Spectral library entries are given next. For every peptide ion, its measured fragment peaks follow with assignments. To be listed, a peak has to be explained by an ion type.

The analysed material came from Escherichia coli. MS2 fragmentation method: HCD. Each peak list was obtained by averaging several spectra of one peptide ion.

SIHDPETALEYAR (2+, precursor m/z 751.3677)
110.072	632	H immonium
112.087	27	R-NH3 immonium
136.076	159	Y immonium
158.092	36	y1-NH3
173.128	160	a2
175.119	209	y1
201.123	31	b2
213.087	22	DP internal
225.098	44	HD-CO internal
227.102	22	PE internal
251.150	40	IH internal
253.093	860	HD internal
320.172	176	b3-H2O
338.182	254	b3
366.177	48	IHD internal
409.219	73	y3
453.209	262	b4
538.262	27	y4
641.314	23	PETALE internal
722.383	42	y6
823.430	78	y7
952.474	37	y8
1031.515	30	y9-H2O
1049.525	999	y9
1164.552	232	y10
1301.611	32	y11
Conf.: 0.99

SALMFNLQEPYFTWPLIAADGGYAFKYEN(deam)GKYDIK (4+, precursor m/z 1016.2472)
324.231	181	PLI internal
395.269	109	PLIA internal
403.204	103	b4
509.243	98	PYFT internal
538.293	100	y4
723.410	381	y6
760.376	112	b7-NH3
777.401	144	b7
838.436	190	y7
877.430	169	y15++
905.462	100	b8
934.947	96	y16++
967.479	105	y8
970.465	217	y17++
1005.985	373	y18++
1034.505	266	b9
1062.525	318	y19++
1119.072	134	y20++
1130.546	211	y9
1158.595	145	y21-H2O++
1167.603	999	y21++
1258.640	131	y10
1259.628	143	y10 13C
1260.629	184	y22++
1294.628	101	b11
1405.707	108	y11
1476.744	107	y12
1514.748	110	y26++
1524.737	104	b13-H2O
1525.739	121	b13-H2O 13C
1542.741	92	b13
1753.858	160	y15
Conf.: 0.99